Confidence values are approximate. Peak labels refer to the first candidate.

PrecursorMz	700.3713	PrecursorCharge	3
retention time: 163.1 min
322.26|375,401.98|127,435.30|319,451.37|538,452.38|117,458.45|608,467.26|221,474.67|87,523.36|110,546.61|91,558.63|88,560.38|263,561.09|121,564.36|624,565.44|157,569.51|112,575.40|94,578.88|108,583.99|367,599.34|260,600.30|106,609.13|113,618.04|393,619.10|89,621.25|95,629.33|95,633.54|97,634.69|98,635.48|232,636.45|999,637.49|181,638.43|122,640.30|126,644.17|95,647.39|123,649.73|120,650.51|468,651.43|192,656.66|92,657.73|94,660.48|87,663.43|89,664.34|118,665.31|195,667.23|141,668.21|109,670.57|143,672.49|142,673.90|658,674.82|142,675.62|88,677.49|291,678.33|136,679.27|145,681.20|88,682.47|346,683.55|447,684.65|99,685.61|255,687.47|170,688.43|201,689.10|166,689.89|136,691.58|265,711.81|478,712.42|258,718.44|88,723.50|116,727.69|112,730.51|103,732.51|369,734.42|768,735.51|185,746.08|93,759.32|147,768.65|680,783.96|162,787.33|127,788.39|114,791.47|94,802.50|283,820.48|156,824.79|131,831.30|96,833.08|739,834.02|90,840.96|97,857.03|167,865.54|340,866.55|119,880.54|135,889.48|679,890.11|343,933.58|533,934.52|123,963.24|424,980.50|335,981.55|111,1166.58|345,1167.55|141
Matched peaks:
322.26 y2
435.30 y3
564.36 y4
677.49 y5
734.42 y6
865.54 y7
980.50 y8
1166.58 y9
583.99 y9^2
640.30 y10^2
732.51 y12^2
523.36 b2
636.45 b3
820.48 b5
933.58 b6
560.38 b7^2
618.04 b8^2
683.55 b9^2
711.81 b10^2
768.65 b11^2
833.08 b12^2
889.48 b13^2
963.24 b14^2
802.50 b5-18
565.44 y4 isotope
637.49 b3 isotope
678.33 y5 isotope
735.51 y6 isotope
866.55 y7 isotope
934.52 b6 isotope
981.55 y8 isotope
1167.55 y9 isotope
Sequence: (tmtpro)-SMLPSIWDMGLELFR (99%)
Modified residues: a TMTpro tag on the N-terminus
Calculated mass: 2098.0916 Da
Share of listed intensity explained: 51%
From protein: Cullin-4B (CUL4B, Q13620)
Neutral mass: 2098.092 Da
Peptide ends: one end was not made by the enzyme

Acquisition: The sample analysed here came from Homo sapiens. Sample details: strain: HEK293T; material: cultured cells; extract: AHA-labelled newly synthesized proteins, streptavidin enrichment. Protein digestion was performed with trypsin. Tandem mass spectra were obtained on Orbitrap Fusion Lumos by means of CID fragmentation. The fragment scans are low resolution (about ±0.5 m/z).